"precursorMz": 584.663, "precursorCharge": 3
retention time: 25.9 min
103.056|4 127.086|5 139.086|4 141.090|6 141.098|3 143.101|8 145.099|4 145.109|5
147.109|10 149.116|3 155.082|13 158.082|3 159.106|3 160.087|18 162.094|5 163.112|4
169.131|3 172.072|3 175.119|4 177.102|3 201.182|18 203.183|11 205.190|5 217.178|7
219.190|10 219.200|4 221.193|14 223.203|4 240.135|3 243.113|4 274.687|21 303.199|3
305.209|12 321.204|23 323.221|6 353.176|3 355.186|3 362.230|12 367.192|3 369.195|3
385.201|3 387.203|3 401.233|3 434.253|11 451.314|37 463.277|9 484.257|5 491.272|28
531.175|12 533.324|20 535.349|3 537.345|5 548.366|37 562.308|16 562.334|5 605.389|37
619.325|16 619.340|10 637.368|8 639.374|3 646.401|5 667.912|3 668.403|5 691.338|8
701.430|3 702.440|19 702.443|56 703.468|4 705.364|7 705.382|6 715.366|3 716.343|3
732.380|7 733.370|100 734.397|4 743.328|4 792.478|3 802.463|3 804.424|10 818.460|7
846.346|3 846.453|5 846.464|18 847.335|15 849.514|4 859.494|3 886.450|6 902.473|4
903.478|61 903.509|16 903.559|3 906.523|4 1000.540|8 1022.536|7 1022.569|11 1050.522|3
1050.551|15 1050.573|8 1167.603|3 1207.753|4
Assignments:
ion	m/z
int GN	172.072
y2^2+	274.687
y3^2+	303.199
cleaved tag	305.209
b1	362.230
y1	451.314
a2	463.277
b2	491.272
y2	548.366
b3	562.308
y3	605.389
b4	619.340
y4	702.443
a5	705.382
b5-18	715.366
b5-17	716.343
b5	733.370
a6	818.460
b6	846.464
y5	849.514
b7-17	886.450
b7	903.478
y6	906.523
b8	1050.551
Candidates, best first:
1. [iTRAQ8plex]-GEAGNIGFPGPK[iTRAQ8plex] (99%)
Mods: an iTRAQ 8-plex tag on the N-terminus and an iTRAQ 8-plex tag on K12 | Matched intensity: 50% | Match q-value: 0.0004 | Stretches of unproven order: none

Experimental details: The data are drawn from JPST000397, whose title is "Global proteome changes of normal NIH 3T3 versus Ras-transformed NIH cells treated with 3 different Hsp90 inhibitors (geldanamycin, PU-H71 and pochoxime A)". The sample under study is from Mus musculus. Sample details: material: cultured fibroblast cells; time: 24 h treatment; medium: DMEM with 10% fetal bovine serum; mixed in run: normal NIH-3T3 and Ras-transformed NIH-3T3 cells treated with vehicle (DMSO), geldanamycin, PU-H71 or pochoxime A. Proteolysis was carried out with trypsin. Instrument | TripleTOF 5600.